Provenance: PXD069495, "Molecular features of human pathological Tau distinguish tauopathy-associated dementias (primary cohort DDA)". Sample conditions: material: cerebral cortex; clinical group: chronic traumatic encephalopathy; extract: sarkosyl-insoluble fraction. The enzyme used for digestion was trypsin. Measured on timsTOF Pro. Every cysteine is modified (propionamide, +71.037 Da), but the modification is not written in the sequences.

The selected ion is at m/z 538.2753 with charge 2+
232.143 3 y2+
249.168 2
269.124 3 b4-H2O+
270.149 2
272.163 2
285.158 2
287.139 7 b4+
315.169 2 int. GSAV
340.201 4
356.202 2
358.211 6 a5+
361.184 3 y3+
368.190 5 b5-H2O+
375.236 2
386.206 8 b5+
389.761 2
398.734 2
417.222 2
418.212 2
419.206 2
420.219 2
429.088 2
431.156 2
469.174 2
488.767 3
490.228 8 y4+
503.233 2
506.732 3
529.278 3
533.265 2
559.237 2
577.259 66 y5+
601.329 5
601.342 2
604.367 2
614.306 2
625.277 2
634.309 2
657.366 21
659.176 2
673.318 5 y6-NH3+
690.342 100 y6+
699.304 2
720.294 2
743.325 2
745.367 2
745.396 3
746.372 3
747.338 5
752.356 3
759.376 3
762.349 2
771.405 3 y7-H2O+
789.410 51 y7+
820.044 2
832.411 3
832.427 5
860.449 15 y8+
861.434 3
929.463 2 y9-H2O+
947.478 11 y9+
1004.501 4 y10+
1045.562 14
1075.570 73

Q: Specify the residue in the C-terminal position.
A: Arginine (R)

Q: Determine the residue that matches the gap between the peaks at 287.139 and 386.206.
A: It works out to 99.067, which fits valine (V) (residue mass 99.068).

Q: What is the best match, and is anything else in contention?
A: AGSAVISEEGR
Est. probability: 99%

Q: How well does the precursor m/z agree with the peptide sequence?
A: Computed m/z 538.2726, giving +5.1 ppm error.